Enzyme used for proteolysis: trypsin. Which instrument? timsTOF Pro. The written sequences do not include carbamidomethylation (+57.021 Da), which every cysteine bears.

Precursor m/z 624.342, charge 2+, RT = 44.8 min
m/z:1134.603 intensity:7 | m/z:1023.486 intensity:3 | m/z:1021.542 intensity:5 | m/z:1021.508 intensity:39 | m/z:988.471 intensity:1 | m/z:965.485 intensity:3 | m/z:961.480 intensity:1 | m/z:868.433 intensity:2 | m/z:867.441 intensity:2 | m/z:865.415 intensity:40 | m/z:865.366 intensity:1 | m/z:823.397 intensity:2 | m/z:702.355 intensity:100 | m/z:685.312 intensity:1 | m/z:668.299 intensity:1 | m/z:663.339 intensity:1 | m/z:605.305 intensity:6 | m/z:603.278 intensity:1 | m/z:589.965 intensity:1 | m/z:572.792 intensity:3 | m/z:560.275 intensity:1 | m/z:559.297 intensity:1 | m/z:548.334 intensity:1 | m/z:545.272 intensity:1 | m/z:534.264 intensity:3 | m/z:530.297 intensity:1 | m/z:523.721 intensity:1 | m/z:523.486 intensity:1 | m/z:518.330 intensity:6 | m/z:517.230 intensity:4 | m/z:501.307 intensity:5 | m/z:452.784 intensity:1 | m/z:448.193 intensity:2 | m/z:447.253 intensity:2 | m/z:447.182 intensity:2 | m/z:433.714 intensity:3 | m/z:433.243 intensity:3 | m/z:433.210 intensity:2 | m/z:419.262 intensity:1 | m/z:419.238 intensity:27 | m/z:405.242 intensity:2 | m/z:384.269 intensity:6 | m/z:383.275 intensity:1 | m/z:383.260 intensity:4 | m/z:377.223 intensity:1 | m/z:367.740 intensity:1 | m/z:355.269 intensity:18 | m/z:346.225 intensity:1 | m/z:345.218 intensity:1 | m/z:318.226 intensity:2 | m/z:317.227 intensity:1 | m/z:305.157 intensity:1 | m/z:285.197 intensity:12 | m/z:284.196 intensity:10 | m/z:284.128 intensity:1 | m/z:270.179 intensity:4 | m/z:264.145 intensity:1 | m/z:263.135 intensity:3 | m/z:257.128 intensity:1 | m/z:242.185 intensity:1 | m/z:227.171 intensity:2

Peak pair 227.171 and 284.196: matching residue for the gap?
That is a gap of 57.025, so it matches glycine (G) (residue mass 57.021).

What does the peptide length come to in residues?
A total of 11 residues.

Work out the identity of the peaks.
227.17 b2+, 270.18 LGV internal, 284.20 b3+, 305.16 y2-NH3+, 355.27 a4+, 383.26 b4+, 419.24 y3+, 433.21 y7++, 433.24 LGVY internal, 534.26 y4+, 605.31 y5+, 702.36 y6+, 865.42 y7+, 1021.51 y9+, 1134.60 y10+

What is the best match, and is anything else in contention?
#1 ILGVYPADPFR - 99%